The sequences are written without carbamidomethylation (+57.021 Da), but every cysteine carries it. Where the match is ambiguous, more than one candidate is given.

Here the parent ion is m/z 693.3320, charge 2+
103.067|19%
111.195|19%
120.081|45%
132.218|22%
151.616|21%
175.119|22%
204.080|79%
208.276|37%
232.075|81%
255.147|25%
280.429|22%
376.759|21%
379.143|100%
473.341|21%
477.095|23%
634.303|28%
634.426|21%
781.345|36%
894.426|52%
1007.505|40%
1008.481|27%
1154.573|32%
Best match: CAFLLFCMAPR [0.99]
Modified residues: only the fixed ones
Molecular formula: C62H96N16O14S3
Precursor mass error: +2.9 ppm
Explained intensity: 64%
Backbone bonds with an ion: 5 of 10
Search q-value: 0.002
Protein's organism: Homo sapiens
Measured neutral mass: 1384.649 Da
Stretches of unproven order: C1-A2, F6-P10
Marked peaks: 120.081: immonium F, 175.119: y1, 204.080: a2, 232.075: b2, 255.147: y2-NH3, 379.143: b3, 781.345: y6, 894.426: y7, 1007.505: y8, 1154.573: y9

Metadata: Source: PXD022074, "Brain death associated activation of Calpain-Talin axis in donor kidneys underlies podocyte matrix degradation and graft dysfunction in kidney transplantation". Sample from Homo sapiens. The sample: run type: fraction series; material: kidney cortex biopsy, pooled; fraction: gel slice 21. Peptides were generated by digestion with trypsin. Analysis was carried out on Q Exactive HF.